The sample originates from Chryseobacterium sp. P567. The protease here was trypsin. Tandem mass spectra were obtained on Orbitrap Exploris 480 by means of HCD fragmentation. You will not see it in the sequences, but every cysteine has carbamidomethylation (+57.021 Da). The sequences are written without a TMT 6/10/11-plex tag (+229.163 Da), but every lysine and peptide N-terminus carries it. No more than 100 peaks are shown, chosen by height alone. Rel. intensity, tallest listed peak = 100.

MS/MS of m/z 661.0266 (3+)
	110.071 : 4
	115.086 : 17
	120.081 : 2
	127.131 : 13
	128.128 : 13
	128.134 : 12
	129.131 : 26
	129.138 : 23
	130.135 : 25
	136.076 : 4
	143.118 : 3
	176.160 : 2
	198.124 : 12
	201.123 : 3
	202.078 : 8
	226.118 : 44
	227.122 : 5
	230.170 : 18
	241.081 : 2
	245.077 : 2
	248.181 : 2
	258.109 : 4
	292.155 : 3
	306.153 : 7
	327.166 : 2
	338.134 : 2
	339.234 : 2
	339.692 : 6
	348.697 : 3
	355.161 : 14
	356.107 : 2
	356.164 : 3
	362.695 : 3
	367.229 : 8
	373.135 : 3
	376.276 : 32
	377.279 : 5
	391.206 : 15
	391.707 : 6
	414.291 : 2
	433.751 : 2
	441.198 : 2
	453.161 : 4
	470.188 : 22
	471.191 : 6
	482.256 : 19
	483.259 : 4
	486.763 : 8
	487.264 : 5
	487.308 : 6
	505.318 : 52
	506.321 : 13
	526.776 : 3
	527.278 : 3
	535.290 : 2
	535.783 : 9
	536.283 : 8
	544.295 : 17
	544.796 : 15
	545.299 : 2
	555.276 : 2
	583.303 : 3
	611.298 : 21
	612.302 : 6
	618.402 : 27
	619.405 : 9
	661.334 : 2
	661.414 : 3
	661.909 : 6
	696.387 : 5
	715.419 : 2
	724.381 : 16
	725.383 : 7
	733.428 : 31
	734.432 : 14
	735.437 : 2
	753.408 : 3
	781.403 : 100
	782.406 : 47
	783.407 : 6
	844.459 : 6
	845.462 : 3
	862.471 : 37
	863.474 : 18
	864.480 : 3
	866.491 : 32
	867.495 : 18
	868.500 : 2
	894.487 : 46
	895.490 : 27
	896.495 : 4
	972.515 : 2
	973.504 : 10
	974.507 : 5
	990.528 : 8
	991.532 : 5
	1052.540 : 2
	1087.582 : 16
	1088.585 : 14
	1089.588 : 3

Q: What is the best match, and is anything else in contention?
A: HDELGIPQEDIEK, probability 0.99

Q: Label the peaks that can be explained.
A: 110.07 is imm(H), 127.13 is reporter, 128.13 is reporter, 128.13 is reporter, 129.13 is reporter, 129.14 is reporter, 130.14 is reporter, 198.12 is internal-PQ-CO, 226.12 is internal-PQ, 227.12 is internal-PQ isotope, 230.17 is intact tag, 245.08 is internal-DE, 258.11 is internal-QE, 306.15 is b3(2+), 339.23 is a1, 355.16 is internal-PQE, 356.16 is internal-PQE isotope, 362.70 is b4(2+), 367.23 is b1, 373.14 is internal-QED, 376.28 is y1, 377.28 is y1 isotope, 391.21 is b5(2+), 391.71 is b5(2+) isotope, 470.19 is internal-PQED, 471.19 is internal-PQED isotope, 482.26 is b2, 483.26 is b2 isotope, 486.76 is y6-H2O(2+), 487.26 is y6-H2O(2+) isotope, 487.31 is y2-H2O, 505.32 is y2, 506.32 is y2 isotope, 535.29 is y7-H2O(2+), 535.78 is y7-NH3(2+), 536.28 is y7-NH3(2+) isotope, 544.30 is y7(2+), 544.80 is y7(2+) isotope, 545.30 is y7(2+) 2nd isotope, 583.30 is a3, 611.30 is b3, 612.30 is b3 isotope, 618.40 is y3, 619.41 is y3 isotope, 696.39 is a4, 715.42 is y4-H2O, 724.38 is b4, 725.38 is b4 isotope, 733.43 is y4, 734.43 is y4 isotope, 735.44 is y4 2nd isotope, 753.41 is a5, 781.40 is b5, 782.41 is b5 isotope, 783.41 is b5 2nd isotope, 844.46 is y5-H2O, 845.46 is y5-H2O isotope, 862.47 is y5, 863.47 is y5 isotope, 864.48 is y5 2nd isotope, 866.49 is a6, 867.50 is a6 isotope, 868.50 is a6 2nd isotope, 894.49 is b6, 895.49 is b6 isotope, 896.50 is b6 2nd isotope, 972.52 is y6-H2O, 973.50 is y6-NH3, 974.51 is y6-NH3 isotope, 990.53 is y6, 991.53 is y6 isotope, 1087.58 is y7, 1088.59 is y7 isotope, 1089.59 is y7 2nd isotope

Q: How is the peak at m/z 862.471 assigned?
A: The peak at m/z 862.471 belongs to y5, i.e. the last 5 residues (EDIEK), charge 1+.

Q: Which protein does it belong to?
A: Lon protease (lon, A0A411DP11, Chryseobacterium indologenes), residues 677 to 689.

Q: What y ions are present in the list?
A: y1, y2, y3, y4, y5, y6 and y7.

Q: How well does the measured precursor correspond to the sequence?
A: Computed m/z 661.0263, giving +0.5 ppm error.